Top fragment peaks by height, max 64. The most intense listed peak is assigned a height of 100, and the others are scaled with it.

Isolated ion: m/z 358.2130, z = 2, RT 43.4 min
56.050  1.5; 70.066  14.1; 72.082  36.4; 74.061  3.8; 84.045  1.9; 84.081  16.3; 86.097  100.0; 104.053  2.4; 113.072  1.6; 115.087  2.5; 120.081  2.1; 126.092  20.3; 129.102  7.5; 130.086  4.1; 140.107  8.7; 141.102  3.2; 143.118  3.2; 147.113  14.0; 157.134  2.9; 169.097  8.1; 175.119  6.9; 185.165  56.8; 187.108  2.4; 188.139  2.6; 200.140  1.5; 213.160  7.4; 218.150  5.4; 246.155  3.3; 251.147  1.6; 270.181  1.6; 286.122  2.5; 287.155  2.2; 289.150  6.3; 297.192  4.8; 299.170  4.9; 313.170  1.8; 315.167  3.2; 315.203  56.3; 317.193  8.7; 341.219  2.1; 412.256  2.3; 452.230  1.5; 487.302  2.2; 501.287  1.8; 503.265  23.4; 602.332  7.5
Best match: LVGMPAK (99%)
Molecular formula: C32H58N8O8S; Precursor error: +2.3 ppm; Intensity explained: 78%; Cleavages seen: 6 of 6; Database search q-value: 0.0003; Source protein: Stress-70 protein, mitochondrial (Hspa9, P38647); Protein's organism: Mus musculus; Observed mass: 714.411 Da; Residues whose order the peaks leave open: none
Peak identities: 147.113: y(1) +K, 218.150: y(2) +A, 315.203: y(3) +P, 503.265: y(5) +GM, 602.332: y(6) +V, 213.160: b(2) +LV, 270.181: b(3) +G, 129.102: y(1)-H2O, 130.086: y(1)-NH3, 200.140: y(2)-H2O, 297.192: y(3)-H2O, 185.165: a(2), 141.102: internal-PA-CO, 169.097: internal-PA, 286.122: internal-GMP, 70.066: imm P, 72.082: imm V, 84.081: imm K-NH3, 86.097: imm L/I, 104.053: imm M

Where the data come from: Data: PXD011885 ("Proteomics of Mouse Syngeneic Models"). Sample source (organism): Mus musculus. The digest was prepared with trypsin. The instrument in this experiment was Q Exactive; ions were fragmented by HCD.